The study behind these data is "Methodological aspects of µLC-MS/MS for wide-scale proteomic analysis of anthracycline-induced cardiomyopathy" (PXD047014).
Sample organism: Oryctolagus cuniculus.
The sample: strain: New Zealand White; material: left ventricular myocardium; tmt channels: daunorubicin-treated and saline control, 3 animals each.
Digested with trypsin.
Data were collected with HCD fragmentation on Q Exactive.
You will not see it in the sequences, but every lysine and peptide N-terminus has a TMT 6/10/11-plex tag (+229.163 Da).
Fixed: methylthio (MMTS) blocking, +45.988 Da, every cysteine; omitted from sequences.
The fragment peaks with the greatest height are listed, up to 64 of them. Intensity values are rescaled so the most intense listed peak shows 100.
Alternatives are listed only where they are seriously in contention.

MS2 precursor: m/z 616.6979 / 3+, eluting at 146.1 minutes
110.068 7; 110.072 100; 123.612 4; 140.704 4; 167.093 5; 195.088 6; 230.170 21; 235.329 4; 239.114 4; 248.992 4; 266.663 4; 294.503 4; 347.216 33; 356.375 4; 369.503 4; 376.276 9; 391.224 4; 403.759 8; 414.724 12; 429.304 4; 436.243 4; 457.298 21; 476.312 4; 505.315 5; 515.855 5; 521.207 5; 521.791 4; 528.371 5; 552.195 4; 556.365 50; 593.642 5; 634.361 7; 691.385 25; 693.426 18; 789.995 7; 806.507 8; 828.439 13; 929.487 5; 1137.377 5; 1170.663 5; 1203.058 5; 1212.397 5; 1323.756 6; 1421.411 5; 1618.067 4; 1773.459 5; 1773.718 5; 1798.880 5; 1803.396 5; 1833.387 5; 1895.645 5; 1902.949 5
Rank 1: NLVHIITHGEEK (confidence 99%)
Modifications: only the fixed ones
Bonds covered: 10 of 11
Protein: Myosin regulatory light chain 2, ventricular/cardiac muscle isoform (MYL2, Q7M2V4)
Protein positions: 154-165
Measured neutral mass: 1847.072 Da
Order not shown by the fragments: N1-L2
Assigned peaks: 110.07 -> immonium H; 556.37 -> b3; 347.22 -> b4²⁺; 691.39 -> y4; 457.30 -> b2; 230.17 -> intact tag; 693.43 -> b4; 828.44 -> y5; 414.72 -> y5²⁺; 376.28 -> y1; 403.76 -> b5²⁺; 806.51 -> b5; 634.36 -> y3; 195.09 -> HG internal; 528.37 -> a3; 929.49 -> y6; 505.32 -> y2; 167.09 -> HG-CO internal; 429.30 -> a2; 521.79 -> y7²⁺; 239.11 -> TH internal